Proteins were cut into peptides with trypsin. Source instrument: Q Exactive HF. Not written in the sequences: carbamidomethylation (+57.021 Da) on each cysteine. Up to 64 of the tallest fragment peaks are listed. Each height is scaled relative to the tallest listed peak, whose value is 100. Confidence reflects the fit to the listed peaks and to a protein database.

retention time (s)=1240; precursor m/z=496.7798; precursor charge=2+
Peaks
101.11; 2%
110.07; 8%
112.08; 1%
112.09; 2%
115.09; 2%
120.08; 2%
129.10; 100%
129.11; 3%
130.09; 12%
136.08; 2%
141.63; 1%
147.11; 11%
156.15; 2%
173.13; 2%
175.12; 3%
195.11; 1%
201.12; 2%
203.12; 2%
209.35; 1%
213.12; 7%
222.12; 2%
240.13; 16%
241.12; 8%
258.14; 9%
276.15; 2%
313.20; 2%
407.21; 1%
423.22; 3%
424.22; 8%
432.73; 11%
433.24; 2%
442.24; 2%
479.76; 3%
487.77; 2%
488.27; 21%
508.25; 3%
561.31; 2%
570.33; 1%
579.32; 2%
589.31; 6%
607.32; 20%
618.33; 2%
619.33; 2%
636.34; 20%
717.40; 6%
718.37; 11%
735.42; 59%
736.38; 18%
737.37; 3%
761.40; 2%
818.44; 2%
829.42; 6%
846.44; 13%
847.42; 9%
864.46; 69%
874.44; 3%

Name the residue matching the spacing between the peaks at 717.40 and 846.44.
The interval measures 129.04 and matches glutamate (E), residue mass 129.04.

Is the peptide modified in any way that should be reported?
The answer is no.

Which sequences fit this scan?
#1 KEVGRFEK: 99%

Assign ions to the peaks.
101.11 a1; 112.09 immonium R-17; 120.08 immonium F; 129.10 y1-18; 129.11 immonium R; 130.09 y1-17; 147.11 y1; 240.13 b2-18; 241.12 b2-17; 258.14 b2; 276.15 y2; 313.20 int. VGR; 423.22 y3; 424.22 y7-17^2; 432.73 y7^2; 442.24 int. EVGR; 487.77 parent-18^2; 488.27 parent-17^2; 561.31 y4-18; 570.33 b5; 579.32 y4; 618.33 y5-18; 619.33 y5-17; 636.34 y5; 717.40 b6; 735.42 y6; 829.42 b7-17; 846.44 b7; 847.42 y7-17; 864.46 y7

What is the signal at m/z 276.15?
m/z 276.15 is identified as y2, representing the last 2 residues (EK), charge 1+.

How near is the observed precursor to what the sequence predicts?
m/z calculated: 496.7798. Resulting error: 0.0 ppm.